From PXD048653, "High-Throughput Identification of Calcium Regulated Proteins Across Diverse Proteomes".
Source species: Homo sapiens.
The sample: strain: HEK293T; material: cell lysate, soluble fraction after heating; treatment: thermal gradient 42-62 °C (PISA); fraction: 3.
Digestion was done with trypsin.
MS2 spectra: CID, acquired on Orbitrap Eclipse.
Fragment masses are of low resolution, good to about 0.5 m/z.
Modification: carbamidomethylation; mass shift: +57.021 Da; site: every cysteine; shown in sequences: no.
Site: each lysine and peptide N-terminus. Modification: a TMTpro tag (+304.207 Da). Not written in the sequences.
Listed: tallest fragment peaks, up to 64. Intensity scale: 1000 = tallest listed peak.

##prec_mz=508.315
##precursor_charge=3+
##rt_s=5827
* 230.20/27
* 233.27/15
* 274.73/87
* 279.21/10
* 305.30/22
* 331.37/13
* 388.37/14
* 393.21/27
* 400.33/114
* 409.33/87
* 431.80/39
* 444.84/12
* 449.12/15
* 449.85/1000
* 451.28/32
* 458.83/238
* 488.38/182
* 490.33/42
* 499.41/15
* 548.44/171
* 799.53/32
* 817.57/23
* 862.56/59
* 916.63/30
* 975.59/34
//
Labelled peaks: 274.73 y2^2 | 431.80 b5^2 | 451.28 y1 | 488.38 b6^2 | 548.44 y2 | 862.56 b5 | 975.59 b6
Candidates, best first: {"SLDIEIPK": 0.85, "another sequence or form": 0.15}
Chemical formula: C57[13C]14H121N11[15N]4O20
Calculated monoisotopic mass: 1521.9263 Da
Bonds covered: 3 of 7
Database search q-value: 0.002
Taxon: Homo sapiens